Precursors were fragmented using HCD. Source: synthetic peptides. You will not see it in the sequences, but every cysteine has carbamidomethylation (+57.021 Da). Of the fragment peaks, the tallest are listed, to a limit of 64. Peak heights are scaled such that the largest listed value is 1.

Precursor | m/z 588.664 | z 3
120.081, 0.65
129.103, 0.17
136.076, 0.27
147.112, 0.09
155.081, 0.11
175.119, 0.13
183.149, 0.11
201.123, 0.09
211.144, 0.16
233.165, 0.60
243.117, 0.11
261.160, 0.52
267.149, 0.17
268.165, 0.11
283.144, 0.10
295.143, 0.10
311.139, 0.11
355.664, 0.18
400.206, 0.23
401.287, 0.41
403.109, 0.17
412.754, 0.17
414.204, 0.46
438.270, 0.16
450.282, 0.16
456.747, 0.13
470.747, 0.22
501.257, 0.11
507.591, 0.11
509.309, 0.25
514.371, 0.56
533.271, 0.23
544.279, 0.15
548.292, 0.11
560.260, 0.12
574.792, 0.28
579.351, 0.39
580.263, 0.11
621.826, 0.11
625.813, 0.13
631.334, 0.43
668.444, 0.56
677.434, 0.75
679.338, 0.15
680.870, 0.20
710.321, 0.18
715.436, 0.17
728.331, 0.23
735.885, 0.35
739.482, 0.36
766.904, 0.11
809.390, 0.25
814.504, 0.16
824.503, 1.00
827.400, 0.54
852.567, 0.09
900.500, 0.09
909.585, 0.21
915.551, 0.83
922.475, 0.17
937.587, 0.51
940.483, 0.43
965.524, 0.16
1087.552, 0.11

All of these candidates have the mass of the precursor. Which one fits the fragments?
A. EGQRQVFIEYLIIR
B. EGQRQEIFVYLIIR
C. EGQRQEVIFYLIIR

The answer is C, EGQRQEVIFYLIIR. b and y ions matched in the spectrum: 7 for A, 8 for B and 15 for C.

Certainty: near certain
Fragment matches: 120.081: immonium F; 136.076: immonium Y; 175.119: y1; 233.165: IF-CO internal; 261.160: IF internal; 283.144: FY-CO internal; 311.139: FY internal; 355.664: b6-H2O++; 401.287: y3; 412.754: y6++; 414.204: b7++; 470.747: b8++; 514.371: y4; 544.279: b9++; 625.813: b10++; 677.434: y5; 710.321: b6-H2O; 728.331: b6; 809.390: b7-H2O; 824.503: y6; 827.400: b7; 922.475: b8-H2O; 937.587: y7; 940.483: b8; 1087.552: b9